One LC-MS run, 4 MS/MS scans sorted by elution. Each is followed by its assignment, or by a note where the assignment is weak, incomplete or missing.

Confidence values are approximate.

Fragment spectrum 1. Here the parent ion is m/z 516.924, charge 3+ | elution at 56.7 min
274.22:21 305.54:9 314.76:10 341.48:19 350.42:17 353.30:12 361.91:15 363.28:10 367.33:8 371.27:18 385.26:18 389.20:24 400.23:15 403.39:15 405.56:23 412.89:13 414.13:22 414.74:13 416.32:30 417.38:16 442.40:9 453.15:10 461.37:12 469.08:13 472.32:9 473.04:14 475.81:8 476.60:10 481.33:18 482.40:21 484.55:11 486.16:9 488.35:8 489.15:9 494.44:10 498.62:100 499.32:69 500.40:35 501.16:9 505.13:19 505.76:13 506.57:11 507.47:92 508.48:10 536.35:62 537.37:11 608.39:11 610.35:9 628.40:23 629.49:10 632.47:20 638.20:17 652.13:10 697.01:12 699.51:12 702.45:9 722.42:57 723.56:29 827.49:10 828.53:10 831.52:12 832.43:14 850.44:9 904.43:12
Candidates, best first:
#1 ERNVQ[Deamidated]AQWFDVR (70%)
#2 ERN[Deamidated]VQAQWFDVR (25%)
Positional isomers that this scan does not fully resolve.
Fragment matches under the best match: {"274.22": "y2", "389.20": "y3", "536.35": "y4", "722.42": "y5", "850.44": "y6", "461.37": "y7++", "632.47": "y10++", "400.23": "b3", "499.32": "b4", "628.40": "b5", "314.76": "b5++", "350.42": "b6++", "827.49": "b7", "507.47": "b8++", "371.27": "y3-H2O", "481.33": "b4-H2O", "610.35": "b5-H2O", "537.37": "y4 13C", "629.49": "b5 13C", "723.56": "y5 13C"}

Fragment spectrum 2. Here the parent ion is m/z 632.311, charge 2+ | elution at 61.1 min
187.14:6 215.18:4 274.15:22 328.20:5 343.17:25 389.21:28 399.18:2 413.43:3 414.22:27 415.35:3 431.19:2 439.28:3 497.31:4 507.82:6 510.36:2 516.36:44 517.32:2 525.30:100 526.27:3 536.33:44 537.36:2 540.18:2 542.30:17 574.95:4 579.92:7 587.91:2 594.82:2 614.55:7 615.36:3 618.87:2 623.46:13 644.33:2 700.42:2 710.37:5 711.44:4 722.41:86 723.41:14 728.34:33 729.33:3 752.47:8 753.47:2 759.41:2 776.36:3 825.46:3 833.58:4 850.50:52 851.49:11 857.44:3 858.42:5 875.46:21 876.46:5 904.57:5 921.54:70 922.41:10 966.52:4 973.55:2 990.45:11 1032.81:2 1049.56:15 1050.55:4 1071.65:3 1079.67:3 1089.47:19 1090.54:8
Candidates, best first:
#1 N[Deamidated]VQAQWFDVR (99%)
Fragment matches: {"274.15": "y2", "389.21": "y3", "536.33": "y4", "722.41": "y5", "850.50": "y6", "921.54": "y7", "1049.56": "y8", "574.95": "y9++", "215.18": "b2", "343.17": "b3", "414.22": "b4", "542.30": "b5", "728.34": "b6", "875.46": "b7", "990.45": "b8", "1089.47": "b9", "516.36": "y8-H2O++", "710.37": "b6-H2O", "857.44": "b7-H2O", "858.42": "b7-NH3", "1071.65": "b9-H2O", "187.14": "a2", "700.42": "a6", "525.30": "y8++ or b5-NH3", "623.46": "precursor-H2O++", "415.35": "b4 13C", "537.36": "y4 13C", "723.41": "y5 13C", "729.33": "b6 13C", "851.49": "y6 13C", "876.46": "b7 13C", "922.41": "y7 13C", "1050.55": "y8 13C", "1090.54": "b9 13C"}

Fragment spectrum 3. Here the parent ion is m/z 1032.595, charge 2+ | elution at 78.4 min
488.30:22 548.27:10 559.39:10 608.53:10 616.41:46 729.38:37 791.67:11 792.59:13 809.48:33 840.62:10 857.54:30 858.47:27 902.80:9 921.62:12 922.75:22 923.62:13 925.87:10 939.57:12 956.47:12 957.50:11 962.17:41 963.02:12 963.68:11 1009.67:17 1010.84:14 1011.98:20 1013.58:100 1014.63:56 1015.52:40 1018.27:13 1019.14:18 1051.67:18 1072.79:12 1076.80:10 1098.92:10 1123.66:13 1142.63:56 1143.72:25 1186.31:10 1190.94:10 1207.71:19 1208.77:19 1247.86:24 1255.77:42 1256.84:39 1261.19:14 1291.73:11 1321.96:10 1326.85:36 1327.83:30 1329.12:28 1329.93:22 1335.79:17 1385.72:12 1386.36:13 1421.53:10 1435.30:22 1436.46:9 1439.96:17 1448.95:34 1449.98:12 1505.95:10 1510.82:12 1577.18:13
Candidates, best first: unassigned

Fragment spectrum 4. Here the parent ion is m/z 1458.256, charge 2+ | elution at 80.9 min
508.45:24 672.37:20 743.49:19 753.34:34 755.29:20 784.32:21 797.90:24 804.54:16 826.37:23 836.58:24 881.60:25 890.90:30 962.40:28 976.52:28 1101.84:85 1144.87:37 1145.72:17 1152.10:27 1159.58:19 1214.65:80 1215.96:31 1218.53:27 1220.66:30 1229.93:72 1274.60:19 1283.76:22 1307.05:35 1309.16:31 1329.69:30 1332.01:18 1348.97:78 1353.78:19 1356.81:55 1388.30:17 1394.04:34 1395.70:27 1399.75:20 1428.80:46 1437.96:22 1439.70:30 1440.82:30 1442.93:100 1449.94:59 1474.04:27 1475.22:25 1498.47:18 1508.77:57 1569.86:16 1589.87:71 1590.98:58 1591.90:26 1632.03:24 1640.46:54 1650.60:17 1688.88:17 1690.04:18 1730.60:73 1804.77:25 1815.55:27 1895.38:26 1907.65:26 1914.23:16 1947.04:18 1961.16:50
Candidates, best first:
#1 EAIEQVLATGVDVFLDIDWQGAQQIR at M+1 (85%)
Fragment matches: {"672.37": "y6", "1214.65": "y10", "1329.69": "y11", "1442.93": "y12", "1589.87": "y13", "1688.88": "y14", "836.58": "b8-H2O", "1590.98": "y13 13C", "1690.04": "y14 13C"}

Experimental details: Digest: trypsin. Spectra were recorded on LTQ Orbitrap Velos using CID fragmentation. MS2 resolution: low (0.5 m/z tolerance).